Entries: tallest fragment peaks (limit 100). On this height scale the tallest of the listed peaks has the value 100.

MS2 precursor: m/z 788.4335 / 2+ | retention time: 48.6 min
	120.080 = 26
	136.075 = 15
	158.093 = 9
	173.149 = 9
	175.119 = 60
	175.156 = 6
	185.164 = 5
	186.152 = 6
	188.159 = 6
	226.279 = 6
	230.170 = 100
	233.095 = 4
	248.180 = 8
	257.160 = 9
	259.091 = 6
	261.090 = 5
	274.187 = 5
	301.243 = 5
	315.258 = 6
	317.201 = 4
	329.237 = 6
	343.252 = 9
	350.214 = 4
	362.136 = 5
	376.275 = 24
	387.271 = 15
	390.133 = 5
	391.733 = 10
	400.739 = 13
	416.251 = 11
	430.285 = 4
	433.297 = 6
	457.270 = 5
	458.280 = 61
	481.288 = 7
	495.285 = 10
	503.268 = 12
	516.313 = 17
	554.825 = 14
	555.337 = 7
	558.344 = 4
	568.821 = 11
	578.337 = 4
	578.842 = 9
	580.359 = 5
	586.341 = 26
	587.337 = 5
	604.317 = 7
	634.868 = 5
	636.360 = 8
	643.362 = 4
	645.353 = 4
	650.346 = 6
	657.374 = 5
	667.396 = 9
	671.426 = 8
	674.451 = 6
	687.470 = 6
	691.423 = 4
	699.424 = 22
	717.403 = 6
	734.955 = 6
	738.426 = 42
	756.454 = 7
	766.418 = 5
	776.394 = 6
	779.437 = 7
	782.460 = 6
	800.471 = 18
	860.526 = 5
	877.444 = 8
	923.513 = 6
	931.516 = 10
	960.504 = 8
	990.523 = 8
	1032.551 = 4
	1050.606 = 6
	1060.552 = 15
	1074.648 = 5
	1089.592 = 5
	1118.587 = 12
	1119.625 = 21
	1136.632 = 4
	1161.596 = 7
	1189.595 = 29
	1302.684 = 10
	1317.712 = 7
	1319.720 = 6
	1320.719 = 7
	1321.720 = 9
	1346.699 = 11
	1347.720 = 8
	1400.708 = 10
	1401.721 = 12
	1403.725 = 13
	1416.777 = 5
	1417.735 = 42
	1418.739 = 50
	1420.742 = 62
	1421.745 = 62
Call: [+229.1629]-K[+100.0160]QITMEELVR, probability 90%
PTMs: a TMT 6/10/11-plex tag on the N-terminus and succinylation on K1
Molecular formula: C65[13C]4H119N16[15N]O22S
Precursor error: -1.0 ppm
Bond coverage: 9 of 9
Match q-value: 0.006
Taxon: Homo sapiens
Precursor neutral mass: 1574.852 Da
Order not fixed by the main ion series: none
Peak annotations: 158.093 [y1-NH3], 175.119 [y1], 230.170 [whole tag], 257.160 [y2-NH3], 274.187 [y2], 362.136 [internal TME], 387.271 [y3], 390.133 [internal MEE], 430.285 [a1], 458.280 [b1], 516.313 [y4], 558.344 [a2], 586.341 [b2], 645.353 [y5], 671.426 [a3], 699.424 [b3], 776.394 [y6], 782.460 [b4-H2O], 800.471 [b4], 877.444 [y7], 931.516 [b5], 990.523 [y8], 1032.551 [a6], 1060.552 [b6], 1118.587 [y9], 1161.596 [a7], 1189.595 [b7], 1302.684 [b8]

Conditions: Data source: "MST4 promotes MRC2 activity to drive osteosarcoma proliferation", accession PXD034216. Sample: Homo sapiens. Experimental condition: strain: SaOS-2; material: osteosarcoma cells; tmt mix: MST4 overexpression and empty vector control, three replicates each. Enzyme used for proteolysis: trypsin. Setup: Orbitrap Fusion, HCD.